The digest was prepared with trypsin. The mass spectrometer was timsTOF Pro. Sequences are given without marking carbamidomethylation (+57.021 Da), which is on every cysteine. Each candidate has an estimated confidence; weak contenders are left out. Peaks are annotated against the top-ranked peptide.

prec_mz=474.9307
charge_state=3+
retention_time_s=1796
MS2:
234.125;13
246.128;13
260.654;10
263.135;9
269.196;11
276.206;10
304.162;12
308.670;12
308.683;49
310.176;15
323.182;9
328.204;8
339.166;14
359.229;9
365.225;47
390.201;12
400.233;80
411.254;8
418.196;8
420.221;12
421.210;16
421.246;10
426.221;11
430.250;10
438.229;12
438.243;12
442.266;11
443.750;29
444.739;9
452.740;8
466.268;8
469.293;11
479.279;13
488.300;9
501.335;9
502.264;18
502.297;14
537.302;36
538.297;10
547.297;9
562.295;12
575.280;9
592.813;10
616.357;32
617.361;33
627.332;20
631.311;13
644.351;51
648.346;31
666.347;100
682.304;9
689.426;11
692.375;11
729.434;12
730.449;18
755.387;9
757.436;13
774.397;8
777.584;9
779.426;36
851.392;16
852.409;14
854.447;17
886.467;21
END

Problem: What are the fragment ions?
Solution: 310.18 (y2 +YK), 438.23 (y3 +Q), 537.30 (y4 +V), 666.35 (y5 +E), 779.43 (y6 +I), 400.23 (b3 +DRK), 644.35 (b5 +PF), 757.44 (b6 +I), 886.47 (b7 +E), 443.75 (b7^2), 420.22 (y3-18), 421.21 (y3-17), 648.35 (y5-18), 479.28 (b4-18), 627.33 (b5-17), 616.36 (a5), 390.20 (int(FIE))

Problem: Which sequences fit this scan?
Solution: DRKPFIEVQYK
Confidence: 0.99

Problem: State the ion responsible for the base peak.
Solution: m/z 666.347 is identified as y5, representing the last 5 residues (EVQYK), charge 1+.

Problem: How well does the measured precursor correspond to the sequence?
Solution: Using the theoretical m/z of 474.9295, one obtains an error of +2.5 ppm.